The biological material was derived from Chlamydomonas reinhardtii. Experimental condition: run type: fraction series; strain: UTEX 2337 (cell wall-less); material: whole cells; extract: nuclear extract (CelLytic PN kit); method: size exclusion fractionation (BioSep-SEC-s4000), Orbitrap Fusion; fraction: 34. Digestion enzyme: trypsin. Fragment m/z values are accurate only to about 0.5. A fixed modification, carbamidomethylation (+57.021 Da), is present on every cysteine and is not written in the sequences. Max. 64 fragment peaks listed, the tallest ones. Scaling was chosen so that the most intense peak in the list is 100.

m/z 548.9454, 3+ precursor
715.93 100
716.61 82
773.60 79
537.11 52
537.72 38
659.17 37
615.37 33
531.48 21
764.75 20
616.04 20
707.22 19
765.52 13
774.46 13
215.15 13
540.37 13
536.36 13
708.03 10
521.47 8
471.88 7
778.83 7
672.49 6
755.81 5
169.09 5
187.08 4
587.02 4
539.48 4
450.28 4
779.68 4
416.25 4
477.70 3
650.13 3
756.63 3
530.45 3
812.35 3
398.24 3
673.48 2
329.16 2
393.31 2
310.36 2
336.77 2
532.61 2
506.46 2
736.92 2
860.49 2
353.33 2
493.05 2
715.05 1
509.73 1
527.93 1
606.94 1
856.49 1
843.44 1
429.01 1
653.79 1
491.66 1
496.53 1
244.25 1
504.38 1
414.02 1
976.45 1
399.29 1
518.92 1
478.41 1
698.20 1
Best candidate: VDNSGTSQALGGWKPK
Conf.: high
Modified residues: none
Elemental formula: C71H113N21O24
Calculated monoisotopic mass: 1643.8267 Da
Error: -7.5 ppm
Intensity explained: 50%
Cleavages seen: 9 of 15
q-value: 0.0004
Protein: NAD(P)-binding domain-containing protein (CHLRE_13g608000v5, A0A2K3D1L4)
Protein positions: 282-297
Organism: Chlamydomonas reinhardtii
Assigned peaks:
715.93 100 (y14++)
716.61 82 (?)
773.60 79 (y15++)
537.11 52 (?)
537.72 38 (?)
659.17 37 (y13++)
615.37 33 (y5)
531.48 21 (?)
764.75 20 (y15-H2O++ or y15-NH3++)
616.04 20 (?)
707.22 19 (y14-H2O++ or y14-NH3++)
765.52 13 (?)
774.46 13 (?)
215.15 13 (b2)
540.37 13 (y4-H2O)
536.36 13 (y10++)
708.03 10 (?)
521.47 8 (?)
471.88 7 (?)
778.83 7 (?)
672.49 6 (y6)
755.81 5 (?)
169.09 5 (?)
187.08 4 (?)
587.02 4 (y11++)
539.48 4 (?)
450.28 4 (?)
779.68 4 (?)
416.25 4 (b4)
477.70 3 (?)
650.13 3 (?)
756.63 3 (?)
530.45 3 (?)
812.35 3 (?)
398.24 3 (b4-H2O)
673.48 2 (y6 iso1)
329.16 2 (b3)
393.31 2 (y7++)
310.36 2 (?)
336.77 2 (?)
532.61 2 (?)
506.46 2 (?)
736.92 2 (?)
860.49 2 (?)
353.33 2 (?)
493.05 2 (?)
715.05 1 (?)
509.73 1 (?)
527.93 1 (?)
606.94 1 (?)
856.49 1 (?)
843.44 1 (?)
429.01 1 (?)
653.79 1 (?)
491.66 1 (?)
496.53 1 (?)
244.25 1 (?)
504.38 1 (?)
414.02 1 (?)
976.45 1 (?)
399.29 1 (?)
518.92 1 (?)
478.41 1 (?)
698.20 1 (?)